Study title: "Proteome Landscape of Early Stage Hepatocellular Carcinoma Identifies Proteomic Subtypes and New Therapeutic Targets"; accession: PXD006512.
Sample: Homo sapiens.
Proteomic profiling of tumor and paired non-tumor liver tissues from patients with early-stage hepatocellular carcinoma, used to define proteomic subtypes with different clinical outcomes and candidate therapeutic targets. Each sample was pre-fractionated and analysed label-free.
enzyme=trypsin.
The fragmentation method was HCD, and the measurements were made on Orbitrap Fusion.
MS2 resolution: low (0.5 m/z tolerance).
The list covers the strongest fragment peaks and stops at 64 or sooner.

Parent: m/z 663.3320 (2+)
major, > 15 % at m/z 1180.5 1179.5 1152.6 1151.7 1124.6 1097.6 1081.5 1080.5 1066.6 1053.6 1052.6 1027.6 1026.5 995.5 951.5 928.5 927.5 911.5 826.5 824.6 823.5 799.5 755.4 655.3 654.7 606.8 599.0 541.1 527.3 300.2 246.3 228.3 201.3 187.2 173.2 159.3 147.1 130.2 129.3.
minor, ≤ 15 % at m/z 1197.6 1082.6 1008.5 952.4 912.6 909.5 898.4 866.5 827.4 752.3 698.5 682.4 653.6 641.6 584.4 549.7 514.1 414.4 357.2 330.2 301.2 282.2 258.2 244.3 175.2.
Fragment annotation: 147.1 y1 +K, 246.3 y2 +V, 755.4 y6, 826.5 y7 +A, 927.5 y8 +T, 1026.5 y9 +V, 514.1 y9++, 599.0 y11++ +GI, 187.2 b2 +EG, 300.2 b3 +I, 823.5 b8, 951.5 b9 +Q, 1080.5 b10 +E, 1179.5 b11 +V, 130.2 y1-NH3, 228.3 y2-H2O, 357.2 y3-H2O, 909.5 y8-H2O, 1008.5 y9-H2O, 282.2 b3-H2O, 159.3 a2, 654.7 prec-H2O++, 824.6 b8 iso1, 827.4 y7 iso1, 928.5 y8 iso1, 952.4 b9 iso1, 1027.6 y9 iso1, 1081.5 b10 iso1, 1180.5 b11 iso1
Rank 1: EGIVTATEQEVK + a sodium ion in place of a proton (+21.982 Da) (site open), good
Species: Homo sapiens